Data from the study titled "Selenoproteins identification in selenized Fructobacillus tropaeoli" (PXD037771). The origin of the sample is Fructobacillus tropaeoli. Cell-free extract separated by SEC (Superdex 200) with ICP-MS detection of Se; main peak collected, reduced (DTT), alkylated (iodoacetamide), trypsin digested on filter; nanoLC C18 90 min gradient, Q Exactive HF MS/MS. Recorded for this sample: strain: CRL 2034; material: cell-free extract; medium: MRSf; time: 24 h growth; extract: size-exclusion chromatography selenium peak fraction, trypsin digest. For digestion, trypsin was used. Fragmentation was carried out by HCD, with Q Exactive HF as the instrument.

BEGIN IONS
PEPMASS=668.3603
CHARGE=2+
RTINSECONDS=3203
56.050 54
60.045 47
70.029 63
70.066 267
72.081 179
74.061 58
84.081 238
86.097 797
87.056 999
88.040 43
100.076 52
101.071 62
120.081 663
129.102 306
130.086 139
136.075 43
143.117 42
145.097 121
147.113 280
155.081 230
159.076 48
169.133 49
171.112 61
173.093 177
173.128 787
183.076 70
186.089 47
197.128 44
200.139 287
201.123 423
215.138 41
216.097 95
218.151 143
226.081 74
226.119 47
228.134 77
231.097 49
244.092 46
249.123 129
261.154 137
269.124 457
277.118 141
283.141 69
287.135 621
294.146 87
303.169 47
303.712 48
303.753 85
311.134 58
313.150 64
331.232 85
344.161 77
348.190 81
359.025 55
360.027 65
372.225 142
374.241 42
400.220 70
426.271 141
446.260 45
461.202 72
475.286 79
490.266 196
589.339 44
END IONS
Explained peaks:
147.113	y1+
218.151	y2+
331.232	y3+
446.260	y4+
201.123	b2+
348.190	b3+
129.102	y1-H2O+
130.086	y1-NH3+
200.139	y2-H2O+
60.045	a1+
173.128	a2+
72.081	imm. V
84.081	imm. K-NH3
86.097	imm. L/I
88.040	imm. D
120.081	imm. F
Interpretation: SLFEADKVDLAK
How sure: confident, 99%
PTMs: none; Calculated mass: 1334.7082 Da; Precursor mass error: -1.6 ppm; Intensity explained: 44%; Backbone bonds with an ion: 6 of 11; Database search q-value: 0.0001; Taxon: Fructobacillus tropaeoli; Stretches of unproven order: S1-L2, E4-V8